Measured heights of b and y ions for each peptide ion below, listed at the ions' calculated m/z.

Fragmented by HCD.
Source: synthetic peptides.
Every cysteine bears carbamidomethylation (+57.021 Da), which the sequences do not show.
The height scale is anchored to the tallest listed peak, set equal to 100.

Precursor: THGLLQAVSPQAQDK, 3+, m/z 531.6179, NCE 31
147.11(4) y_1
239.11(9) b_2
261.66(1) b_5²⁺
262.14(5) y_2
296.14(5) b_3
325.68(17) b_6²⁺
343.68(58) y_6²⁺
361.20(23) b_7²⁺
387.19(18) y_7²⁺
390.20(6) y_3
409.22(14) b_4
410.74(3) b_8²⁺
436.73(1) y_8²⁺
454.25(12) b_9²⁺
461.24(23) y_4
522.30(24) b_5
589.29(12) y_5
650.36(36) b_6
686.35(95) y_6
721.40(93) b_7
773.38(100) y_7
820.47(13) b_8
872.45(16) y_8
907.50(5) b_9
943.48(12) y_9

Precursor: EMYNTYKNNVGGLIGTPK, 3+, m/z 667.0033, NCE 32
147.11(23) y_1
244.17(62) y_2
261.09(19) b_2
345.21(7) y_3
402.23(12) y_4
515.32(18) y_5
599.35(7) y_12²⁺
628.40(3) y_6
680.88(6) y_13²⁺
685.42(13) y_7
731.41(8) y_14²⁺
742.45(100) y_8
788.43(28) y_15²⁺
841.51(7) y_9
869.96(16) y_16²⁺
878.42(3) b_16²⁺
955.56(5) y_10
1044.45(3) b_8
1069.60(8) y_11
1158.49(7) b_9
1197.69(3) y_12

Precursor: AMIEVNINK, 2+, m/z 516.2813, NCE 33
147.11(16) y_1
203.08(83) b_2
261.16(51) y_2
294.18(5) y_5²⁺
316.17(10) b_3
374.24(22) y_3
415.24(6) y_7²⁺
445.21(6) b_4
480.76(1) y_8²⁺
488.28(41) y_4
544.28(1) b_5
587.35(73) y_5
716.39(100) y_6
829.48(83) y_7
960.52(3) y_8

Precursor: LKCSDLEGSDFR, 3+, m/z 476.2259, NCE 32
175.12(19) y_1
219.11(6) y_3²⁺
242.19(8) b_2
262.63(6) y_4²⁺
291.14(2) y_5²⁺
302.64(12) b_5²⁺
322.19(100) y_2
359.18(2) b_6²⁺
402.22(5) b_3
437.21(21) y_3
489.25(4) b_4
524.25(17) y_4
581.27(96) y_5
604.28(45) b_5
657.29(4) y_11²⁺
710.31(31) y_6
717.36(16) b_6
823.39(4) y_7
1025.45(2) y_9
1185.48(1) y_10